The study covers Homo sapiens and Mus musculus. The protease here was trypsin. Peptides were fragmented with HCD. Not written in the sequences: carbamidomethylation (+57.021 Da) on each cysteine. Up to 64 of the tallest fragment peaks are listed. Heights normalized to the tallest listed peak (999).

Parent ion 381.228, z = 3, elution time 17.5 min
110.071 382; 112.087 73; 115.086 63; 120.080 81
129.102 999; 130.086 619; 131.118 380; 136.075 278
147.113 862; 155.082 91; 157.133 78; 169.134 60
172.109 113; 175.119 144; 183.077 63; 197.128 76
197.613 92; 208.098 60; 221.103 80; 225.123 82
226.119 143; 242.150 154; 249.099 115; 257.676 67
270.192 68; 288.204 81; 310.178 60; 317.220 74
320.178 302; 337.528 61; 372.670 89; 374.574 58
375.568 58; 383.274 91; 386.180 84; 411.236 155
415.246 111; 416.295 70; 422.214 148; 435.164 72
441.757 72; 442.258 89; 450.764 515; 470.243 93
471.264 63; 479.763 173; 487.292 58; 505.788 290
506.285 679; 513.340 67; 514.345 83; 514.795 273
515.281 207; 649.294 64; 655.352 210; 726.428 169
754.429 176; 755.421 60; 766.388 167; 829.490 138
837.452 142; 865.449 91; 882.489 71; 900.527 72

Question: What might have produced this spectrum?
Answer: LQASVRGPSVK (almost certain, 99%)

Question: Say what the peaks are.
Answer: 112.087 is imm R-NH3; 129.102 is y1-H2O+; 130.086 is y1-NH3+; 147.113 is y1+; 225.123 is b2-NH3+; 242.150 is b2+; 415.246 is y8++; 441.757 is y9-H2O++; 442.258 is y9-NH3++; 450.764 is y9++; 487.292 is y5+; 505.788 is y10-H2O++; 506.285 is y10-NH3++; 514.795 is y10++; 829.490 is y8+; 900.527 is y9+

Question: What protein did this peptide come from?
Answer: B-cell receptor-associated protein 31 (Bcap31, Q61335, Mus musculus), residues 232 to 242.

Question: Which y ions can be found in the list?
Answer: y1, y5, y8, y9 and y10.

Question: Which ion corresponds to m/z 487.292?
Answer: It is y5+ at m/z 487.292: the last 5 residues (GPSVK), charge 1+.